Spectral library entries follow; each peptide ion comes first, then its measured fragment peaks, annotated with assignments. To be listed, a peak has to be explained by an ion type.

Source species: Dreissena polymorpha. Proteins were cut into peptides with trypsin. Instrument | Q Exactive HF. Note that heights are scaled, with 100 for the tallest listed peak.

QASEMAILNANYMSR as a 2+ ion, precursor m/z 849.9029
136.08	34	immonium Y
172.11	11	a2+
175.12	48	y1+
182.09	12	b2-H2O+
183.08	10	b2-NH3+
199.07	15	int(SE-H2O)
200.10	12	b2+
217.08	16	int(SE)
348.12	9	int(SEM)
399.15	30	b4-NH3+
416.17	11	b4+
530.20	11	b5-NH3+
600.24	14	b6-H2O+
601.23	9	b6-NH3+
741.33	28	y6+
841.40	11	prec-NH3++
855.37	69	y7+
951.43	10	y8-NH3+
968.46	100	y8+
1081.55	73	y9+
1134.58	11	y10-H2O+
1152.58	74	y10+
1283.62	32	y11+
1499.69	15	y13+
Confidence: near certain, 99%

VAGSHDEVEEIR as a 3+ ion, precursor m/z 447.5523
102.06	28	immonium E
110.07	100	immonium H
143.12	33	a2+
158.09	12	y1-NH3+
171.11	17	b2+
175.12	94	y1+
288.20	72	y2+
513.75	30	y8++
546.29	13	y4+
645.36	31	y5+
774.40	17	y6+
889.43	62	y7+
Confidence: near certain, 99%

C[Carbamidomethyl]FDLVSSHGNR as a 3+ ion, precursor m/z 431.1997
110.07	44	immonium H
112.09	16	immonium R-NH3
120.08	74	immonium F
133.04	62	a1+
158.09	18	y1-NH3+
175.12	49	y1+
201.12	89	int(DL-CO)
229.12	36	int(DL)
242.12	26	y4++
280.11	85	a2+
329.16	33	y6++
346.18	42	y3+
378.69	15	y7++
423.13	16	b3+
483.24	23	y4+
570.27	31	y5+
657.31	100	y6+
756.38	31	y7+
Confidence: near certain, 99%

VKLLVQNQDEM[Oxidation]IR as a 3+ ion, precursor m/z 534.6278
175.12	100	y1+
228.17	36	b2+
288.20	33	y2+
341.25	22	b3+
355.27	22	int(KLL)
371.24	26	y3-CH4SO+
435.24	26	y3+
454.34	45	b4+
500.28	43	y4-CH4SO+
516.23	21	y8-H2O++
546.27	22	y4-H2O+
564.28	48	y4+
615.31	74	y5-CH4SO+
679.30	64	y5+
743.37	18	y6-CH4SO+
807.36	21	y6+
857.41	37	y7-CH4SO+
921.40	28	y7+
Confidence: near certain, 99%

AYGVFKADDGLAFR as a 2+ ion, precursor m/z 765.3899
120.08	64	immonium F
136.08	56	immonium Y
175.12	55	y1+
207.11	62	a2+
235.11	40	b2+
276.17	33	int(FK)
286.14	8	int(DGL)
292.13	100	b3+
363.20	31	a4+
391.20	8	b4+
496.76	17	y9++
563.33	77	y5+
648.34	15	y12++
678.36	40	y6+
793.38	30	y7+
864.42	91	y8+
992.52	57	y9+
1139.58	73	y10+
Confidence: near certain, 99%

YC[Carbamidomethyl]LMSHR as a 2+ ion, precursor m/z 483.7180
86.10	22	immonium L/I
110.07	5	immonium H
133.04	6	immonium C(cam)
136.08	100	immonium Y
158.09	3	y1-NH3+
175.12	26	y1+
225.10	3	int(SH)
246.13	12	int(C[Carbamidomethyl]L-CO)
274.12	4	int(C[Carbamidomethyl]L)
295.15	4	y2-NH3+
296.10	6	a2+
312.18	5	y2+
324.10	18	b2+
382.18	6	y3-NH3+
393.68	4	y6-NH3++
399.21	16	y3+
402.19	4	y6++
513.23	2	y4-NH3+
530.25	33	y4+
626.31	3	y5-NH3+
643.33	52	y5+
803.36	18	y6+
Confidence: near certain, 99%